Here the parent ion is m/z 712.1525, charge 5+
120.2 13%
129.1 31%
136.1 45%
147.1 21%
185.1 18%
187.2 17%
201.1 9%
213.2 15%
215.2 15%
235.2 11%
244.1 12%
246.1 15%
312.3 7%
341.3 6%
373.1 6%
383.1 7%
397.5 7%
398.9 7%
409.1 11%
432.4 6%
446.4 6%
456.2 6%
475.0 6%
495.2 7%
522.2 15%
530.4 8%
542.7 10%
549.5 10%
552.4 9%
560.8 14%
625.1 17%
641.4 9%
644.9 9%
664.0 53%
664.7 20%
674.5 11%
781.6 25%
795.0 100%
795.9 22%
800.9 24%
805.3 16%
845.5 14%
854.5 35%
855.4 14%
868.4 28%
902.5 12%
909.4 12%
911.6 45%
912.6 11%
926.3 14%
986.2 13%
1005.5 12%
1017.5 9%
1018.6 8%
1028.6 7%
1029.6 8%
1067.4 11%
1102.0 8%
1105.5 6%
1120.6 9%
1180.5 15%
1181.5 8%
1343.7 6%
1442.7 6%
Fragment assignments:
| m/z | ion |
|---|---|
| 147.1 | y1+ |
| 246.1 | y2+ |
| 409.1 | y3+ |
| 522.2 | y4+ |
| 664.0 | y11++ |
| 795.0 | y13++ |
| 213.2 | b2+ |
| 341.3 | b3+ |
| 397.5 | b7++ |
| 1005.5 | b9+ |
| 1120.6 | b10+ |
| 560.8 | b10++ |
| 625.1 | b11++ |
| 854.5 | b16++ |
| 911.6 | b17++ |
| 129.1 | y1-H2O+ |
| 902.5 | b17-H2O++ |
| 185.1 | a2+ |
| 845.5 | b16-H2O++ or y22-H2O+++ |
| 868.4 | y7-NH3+ or y14++ |
| 120.2 | Imm-F |
| 136.1 | Imm-Y |
ID: LVKEGEHVIDQGDDGDNFYVIDRGTFDIYVK - confident, 99%
Modified residues: none
Calculated monoisotopic mass: 3555.7158 Da
Mass error: +2.9 ppm
Bonds covered: 14 of 30
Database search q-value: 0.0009
Organism: Mus musculus
Stretches of unproven order: L1-V2, E4-H7, V8-I9, G12-D16, Y19-V20, I21-D27

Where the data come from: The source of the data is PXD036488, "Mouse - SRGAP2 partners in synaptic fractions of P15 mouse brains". The sample was sourced from Mus musculus. Sample conditions: strain: Swiss; material: brain synaptic membrane fraction; time: postnatal day 15; extract: co-immunoprecipitation, on-bead tryptic digest. Digestion enzyme: trypsin. The instrument was Orbitrap Fusion, and the fragmentation method was HCD. Fragments were measured at unit resolution, so match them within 0.5 m/z.